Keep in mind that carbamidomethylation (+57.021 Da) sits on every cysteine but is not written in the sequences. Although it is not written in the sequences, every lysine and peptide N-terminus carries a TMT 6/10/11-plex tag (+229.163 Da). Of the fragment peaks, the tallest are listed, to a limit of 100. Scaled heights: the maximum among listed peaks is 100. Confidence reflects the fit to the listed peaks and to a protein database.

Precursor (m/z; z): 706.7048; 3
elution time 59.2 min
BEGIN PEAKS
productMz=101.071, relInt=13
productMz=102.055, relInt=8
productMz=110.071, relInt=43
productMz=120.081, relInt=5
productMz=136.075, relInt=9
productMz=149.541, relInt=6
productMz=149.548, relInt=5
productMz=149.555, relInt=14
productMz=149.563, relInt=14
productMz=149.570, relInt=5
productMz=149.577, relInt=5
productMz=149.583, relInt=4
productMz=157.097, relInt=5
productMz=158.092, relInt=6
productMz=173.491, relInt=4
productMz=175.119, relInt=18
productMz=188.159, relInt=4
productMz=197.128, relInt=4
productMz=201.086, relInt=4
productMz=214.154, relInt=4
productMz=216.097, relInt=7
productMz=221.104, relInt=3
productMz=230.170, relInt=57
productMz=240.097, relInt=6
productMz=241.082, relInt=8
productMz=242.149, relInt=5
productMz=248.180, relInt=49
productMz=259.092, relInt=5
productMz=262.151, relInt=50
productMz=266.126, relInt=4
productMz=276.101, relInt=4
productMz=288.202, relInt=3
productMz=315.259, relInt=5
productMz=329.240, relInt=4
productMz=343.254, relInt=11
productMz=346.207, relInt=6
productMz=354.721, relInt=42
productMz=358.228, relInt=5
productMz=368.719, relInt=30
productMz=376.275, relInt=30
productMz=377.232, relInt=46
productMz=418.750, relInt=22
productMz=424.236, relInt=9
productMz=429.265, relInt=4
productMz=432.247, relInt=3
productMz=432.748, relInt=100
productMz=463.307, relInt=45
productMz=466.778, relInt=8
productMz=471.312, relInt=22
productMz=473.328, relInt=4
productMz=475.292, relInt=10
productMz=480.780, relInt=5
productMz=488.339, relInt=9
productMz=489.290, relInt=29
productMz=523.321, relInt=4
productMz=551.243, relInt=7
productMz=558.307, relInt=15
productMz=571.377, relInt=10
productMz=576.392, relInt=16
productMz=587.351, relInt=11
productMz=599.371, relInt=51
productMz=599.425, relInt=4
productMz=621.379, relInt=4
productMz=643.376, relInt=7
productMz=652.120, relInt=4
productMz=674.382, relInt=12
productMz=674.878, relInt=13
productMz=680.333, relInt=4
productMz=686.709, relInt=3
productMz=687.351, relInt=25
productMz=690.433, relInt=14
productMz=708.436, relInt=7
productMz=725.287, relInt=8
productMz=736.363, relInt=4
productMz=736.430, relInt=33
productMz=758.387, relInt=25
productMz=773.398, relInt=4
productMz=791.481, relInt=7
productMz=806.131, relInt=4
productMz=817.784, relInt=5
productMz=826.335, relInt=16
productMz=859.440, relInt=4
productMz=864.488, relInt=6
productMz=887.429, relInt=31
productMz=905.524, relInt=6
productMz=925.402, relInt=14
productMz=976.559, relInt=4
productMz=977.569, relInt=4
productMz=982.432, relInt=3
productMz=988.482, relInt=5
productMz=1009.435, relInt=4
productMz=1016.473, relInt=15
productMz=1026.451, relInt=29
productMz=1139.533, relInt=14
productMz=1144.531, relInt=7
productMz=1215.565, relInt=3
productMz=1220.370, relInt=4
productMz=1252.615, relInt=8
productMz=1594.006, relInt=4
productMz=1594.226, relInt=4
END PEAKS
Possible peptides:
1) QAEEAEEQSNANLVK (0.90)
Elemental formula: C83[13C]8H150N22[15N]2O33
Monoisotopic mass: 2117.1006 Da
Precursor error: -3.8 ppm
Backbone bonds with an ion: 9 of 14
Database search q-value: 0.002
Source protein: Myosin-8 (MYH8, A0A8D1Q7A9)
Stretches of unproven order: S9-V14
Ion assignments:
376.28: y1
358.23: b1
429.27: b2
558.31: b3
687.35: b4
758.39: b5
887.43: b6
1016.47: b7
1144.53: b8
859.44: a6
988.48: a7
101.07: Q immonium
102.06: E immonium
230.17: intact tag

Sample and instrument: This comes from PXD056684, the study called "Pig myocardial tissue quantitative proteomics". Sample source (organism): Sus scrofa domesticus. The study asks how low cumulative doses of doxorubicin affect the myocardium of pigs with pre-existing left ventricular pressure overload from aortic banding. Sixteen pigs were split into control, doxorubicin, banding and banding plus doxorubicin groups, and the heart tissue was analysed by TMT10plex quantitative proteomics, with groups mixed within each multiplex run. Experimental condition: strain: Large White; material: myocardial tissue. Protease used: trypsin. Instrument = Orbitrap Fusion; fragmentation = HCD.